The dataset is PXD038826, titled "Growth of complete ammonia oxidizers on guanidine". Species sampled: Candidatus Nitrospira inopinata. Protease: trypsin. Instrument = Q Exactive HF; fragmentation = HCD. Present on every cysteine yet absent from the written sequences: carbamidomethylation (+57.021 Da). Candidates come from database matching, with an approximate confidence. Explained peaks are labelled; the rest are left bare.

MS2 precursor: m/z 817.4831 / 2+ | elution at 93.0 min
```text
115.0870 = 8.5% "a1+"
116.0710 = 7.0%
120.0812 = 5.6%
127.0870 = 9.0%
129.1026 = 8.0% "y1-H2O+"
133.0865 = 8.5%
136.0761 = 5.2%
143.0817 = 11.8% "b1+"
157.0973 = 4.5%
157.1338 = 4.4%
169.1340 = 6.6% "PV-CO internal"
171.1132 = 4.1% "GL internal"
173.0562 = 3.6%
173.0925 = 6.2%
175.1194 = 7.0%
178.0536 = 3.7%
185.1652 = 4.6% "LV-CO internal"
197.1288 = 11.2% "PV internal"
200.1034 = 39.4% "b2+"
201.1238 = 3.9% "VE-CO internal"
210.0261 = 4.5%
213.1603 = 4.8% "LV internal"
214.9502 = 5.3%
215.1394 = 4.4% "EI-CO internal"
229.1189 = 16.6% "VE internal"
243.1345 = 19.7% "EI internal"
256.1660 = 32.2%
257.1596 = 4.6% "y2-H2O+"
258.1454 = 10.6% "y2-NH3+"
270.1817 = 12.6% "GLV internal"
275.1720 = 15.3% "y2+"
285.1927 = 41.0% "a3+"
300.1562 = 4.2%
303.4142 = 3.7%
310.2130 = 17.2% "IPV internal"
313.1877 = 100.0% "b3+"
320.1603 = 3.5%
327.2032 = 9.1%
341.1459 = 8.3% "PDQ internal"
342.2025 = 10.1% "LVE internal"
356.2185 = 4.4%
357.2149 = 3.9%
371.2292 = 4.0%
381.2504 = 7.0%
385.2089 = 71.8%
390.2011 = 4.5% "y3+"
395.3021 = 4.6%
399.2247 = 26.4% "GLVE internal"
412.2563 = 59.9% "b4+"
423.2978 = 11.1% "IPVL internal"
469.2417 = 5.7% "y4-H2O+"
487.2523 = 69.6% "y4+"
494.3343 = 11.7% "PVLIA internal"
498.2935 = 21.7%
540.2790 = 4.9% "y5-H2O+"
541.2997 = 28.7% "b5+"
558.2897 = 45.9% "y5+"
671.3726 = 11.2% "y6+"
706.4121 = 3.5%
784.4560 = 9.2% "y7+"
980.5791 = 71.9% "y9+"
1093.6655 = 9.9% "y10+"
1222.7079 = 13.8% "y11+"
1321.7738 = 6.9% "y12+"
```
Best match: [+43.0058]-VGLVEIPVLIAPDQK
How sure: 90%
Modifications: carbamylation on the N-terminus | Chemical formula: C75H128N18O22 | Precursor mass error: +4.0 ppm | Backbone bonds with an ion: 12 of 14 | Protein: Uncharacterized protein (NITINOP_1491, A0A0S4KXU4) | Organism: Candidatus Nitrospira | Residues whose order the peaks leave open: P7-V8, Q14-K15